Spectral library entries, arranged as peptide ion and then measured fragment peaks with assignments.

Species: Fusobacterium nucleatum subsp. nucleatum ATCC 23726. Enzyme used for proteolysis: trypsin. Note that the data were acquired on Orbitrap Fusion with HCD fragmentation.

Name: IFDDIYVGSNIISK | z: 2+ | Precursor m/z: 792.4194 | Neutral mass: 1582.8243
#m/z,abundance,label
132.077,186,
136.076,999,immonium Y
143.118,143,
147.113,286,y1
169.134,98,
171.113,76,
173.450,168,
175.119,60,
183.113,121,
189.087,114,
191.118,71,
197.129,92,
199.181,611,
200.140,161,
201.124,256,
215.139,101,
217.082,276,
217.137,68,
227.176,227,
228.135,190,
229.119,230,
233.165,620,a2
234.145,207,y2
235.145,77,
240.135,96,
242.150,59,
249.161,87,
251.103,180,
251.151,60,
258.145,182,
259.104,112,int. GSN
261.160,271,b2
262.119,108,
263.103,109,
263.140,77,
275.081,243,
276.156,88,
277.156,97,
279.098,215,
288.203,61,
292.130,128,
296.107,94,
315.167,65,int. SNI
319.162,72,
336.120,183,
341.219,81,int. NII
344.146,213,int. DDI
344.194,126,
347.136,61,
347.230,188,y3
348.203,66,
372.189,262,int. GSNI
376.188,128,b3
378.130,498,int. FDD
392.182,83,int. DIY
426.167,90,
439.129,166,
443.262,93,
460.314,71,y4
463.219,130,a4
471.256,96,
485.273,72,
491.215,340,b4
504.267,59,
507.210,86,int. DDIY
525.315,92,
553.172,97,
558.291,84,
574.358,59,y5
576.305,62,
606.327,66,
633.308,59,
634.318,106,
648.325,58,
661.387,71,y6
718.411,443,y7
723.366,100,
727.398,71,
735.453,273,
798.436,83,
817.479,304,y8
836.452,105,
843.459,92,
844.446,186,
862.417,72,
875.447,62,
876.449,85,
887.434,70,
931.572,132,
944.509,71,
947.487,61,
980.542,373,y9
991.478,82,
1018.520,102,
1077.593,61,
1087.499,68,
1105.520,89,
1148.629,101,
1316.602,77,
1323.678,94,y12
//
Posterior probability: 99%